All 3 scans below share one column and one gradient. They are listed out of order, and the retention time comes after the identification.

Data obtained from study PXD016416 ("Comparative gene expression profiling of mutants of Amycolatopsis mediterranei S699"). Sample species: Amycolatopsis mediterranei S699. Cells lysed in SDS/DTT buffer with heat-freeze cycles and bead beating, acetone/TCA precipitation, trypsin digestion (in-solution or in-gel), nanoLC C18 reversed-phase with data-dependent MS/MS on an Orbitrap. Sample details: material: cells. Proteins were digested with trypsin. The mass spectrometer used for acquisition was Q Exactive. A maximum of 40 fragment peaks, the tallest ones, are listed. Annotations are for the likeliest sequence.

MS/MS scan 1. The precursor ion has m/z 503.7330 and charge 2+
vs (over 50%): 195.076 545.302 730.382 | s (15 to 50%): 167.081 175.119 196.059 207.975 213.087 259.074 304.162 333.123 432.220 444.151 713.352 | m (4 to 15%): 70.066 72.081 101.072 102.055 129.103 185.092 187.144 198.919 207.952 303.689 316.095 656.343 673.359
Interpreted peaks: y1 175.119, y2 304.162, y3 432.220, y4 545.302, y5 673.359, y6 730.382, y5-NH3 656.343, y6-NH3 713.352, b2-CH4SO 213.087, b2-H2O 259.074, b3-H2O 316.095, b4-H2O 444.151, a1 102.055, M(+15.99)GQ internal 333.123, imm(Q) 101.072
What it could be:
#1 EM(+15.99)GQLQER	0.99
Recorded at 26.5 min

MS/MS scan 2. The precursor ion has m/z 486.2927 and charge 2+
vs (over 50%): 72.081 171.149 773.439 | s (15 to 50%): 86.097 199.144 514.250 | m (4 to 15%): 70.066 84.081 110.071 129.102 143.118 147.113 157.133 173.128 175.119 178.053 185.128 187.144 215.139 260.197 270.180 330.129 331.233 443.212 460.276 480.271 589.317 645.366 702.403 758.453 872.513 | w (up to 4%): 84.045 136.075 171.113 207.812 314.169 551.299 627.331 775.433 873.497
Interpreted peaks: y1 147.113, y2 260.197, y3 331.233, y4 460.276, y5 589.317, y6 702.403, y7 773.439, y8 872.513, b2 199.144, b3 270.180, y1-H2O 129.102, a2 171.149, VA-CO internal 143.118, AI-CO internal 157.133, VA internal 171.113, AI internal 185.128, AIE internal 314.169, EEA internal 330.129, AIEE internal 443.212, imm(V) 72.081, imm(E-H2O) 84.045, imm(K-NH3) 84.081, imm(L/I) 86.097
What it could be:
#1 VVAIEEAIK	0.99
Recorded at 44.4 min

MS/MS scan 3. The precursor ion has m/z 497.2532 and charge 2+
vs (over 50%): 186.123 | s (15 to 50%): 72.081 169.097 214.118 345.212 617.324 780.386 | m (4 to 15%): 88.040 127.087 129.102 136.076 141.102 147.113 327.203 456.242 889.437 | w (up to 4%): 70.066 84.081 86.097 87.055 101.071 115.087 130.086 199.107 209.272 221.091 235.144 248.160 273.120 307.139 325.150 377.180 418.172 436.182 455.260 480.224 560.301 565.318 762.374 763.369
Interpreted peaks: y1 147.113, y2 248.160, y3 345.212, y5 560.301, y6 617.324, y7 780.386, b2 214.118, b3 377.180, y1-H2O 129.102, y1-NH3 130.086, y3-H2O 327.203, y4-H2O 455.260, y4-NH3 456.242, y7-H2O 762.374, a1 87.055, a2 186.123, PT internal 199.107, YG internal 221.091, GSQ internal 273.120, YGSQ internal 436.182, imm(P) 70.066, imm(V) 72.081, imm(K-NH3) 84.081, imm(Q) 101.071, imm(Y) 136.076
What it could be:
#1 NVYGSQPTK	0.99
Recorded at 27.7 min